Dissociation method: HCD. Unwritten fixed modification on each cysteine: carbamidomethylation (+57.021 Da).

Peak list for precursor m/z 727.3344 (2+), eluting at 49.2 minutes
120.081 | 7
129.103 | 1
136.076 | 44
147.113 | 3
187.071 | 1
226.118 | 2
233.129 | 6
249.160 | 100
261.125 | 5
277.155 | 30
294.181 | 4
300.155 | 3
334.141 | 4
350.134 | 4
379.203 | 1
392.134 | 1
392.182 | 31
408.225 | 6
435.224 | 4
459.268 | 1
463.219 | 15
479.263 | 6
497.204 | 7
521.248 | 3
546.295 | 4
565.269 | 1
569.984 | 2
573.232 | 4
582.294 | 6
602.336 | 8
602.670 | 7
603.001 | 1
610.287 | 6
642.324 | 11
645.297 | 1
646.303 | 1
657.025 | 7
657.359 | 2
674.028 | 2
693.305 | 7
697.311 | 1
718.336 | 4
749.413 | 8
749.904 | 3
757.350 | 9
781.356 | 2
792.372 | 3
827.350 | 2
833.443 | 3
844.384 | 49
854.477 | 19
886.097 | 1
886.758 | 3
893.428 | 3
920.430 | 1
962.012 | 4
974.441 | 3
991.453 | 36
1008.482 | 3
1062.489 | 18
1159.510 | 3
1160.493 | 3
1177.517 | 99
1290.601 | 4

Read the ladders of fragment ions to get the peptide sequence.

Precursor m/z = 727.3344, charge = 2+, neutral mass = 1452.654 Da.

From the C-terminus, the y series, with water plus one proton (19.018) as its origin:
y1 147.113: +128.095 = K
y2 294.181: +147.068 = F
y3 408.225: +114.044 = N
y4 479.263: +71.038 = A
y5 642.324: +163.061 = Y
y6 757.350: +115.026 = D
y7 844.384: +87.034 = S
y8 991.453: +147.069 = F
y9 1062.489: +71.036 = A
y10 1177.517: +115.028 = D
y11 1290.601: +113.084 = L/I
Mass difference, last y ion to MH+: 163.06 = Y

The b-ion series, read from the N-terminus, with a start of 1.007 (one proton):
b2 277.155: +276.148 = a gap that fits L/I + Y (order open)
b3 392.182: +115.027 = D
b4 463.219: +71.037 = A
b5 610.287: +147.068 = F
b 1160.493: +550.206 = unidentified residues
The gap from the last b ion to the whole peptide (MH+, less water) is 275.16, which corresponds to a gap that fits F + K (order open)

matched_peptide = YIDAFSDYANFK; calculated_mass = 1452.656 Da. The mass differences alone cannot distinguish L from I.

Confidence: 0.99
Labelled peaks: 249.160 = a2+; 1177.517 = y10+; 844.384 = y7+; 136.076 = Y immonium; 991.453 = y8+; 392.182 = b3+; 277.155 = b2+; 1062.489 = y9+; 463.219 = b4+; 642.324 = y5+; 757.350 = y6+; 120.081 = F immonium; 408.225 = y3+; 610.287 = b5+; 582.294 = a5+; 479.263 = y4+; 1290.601 = y11+; 294.181 = y2+; 435.224 = a4+; 718.336 = p-H2O++; 334.141 = internal DAF; 350.134 = internal FSD; 1159.510 = y10-H2O+; 300.155 = internal IDA; 1160.493 = b10+; 147.113 = y1+; 827.350 = y7-NH3+; 129.103 = y1-H2O+; 187.071 = internal DA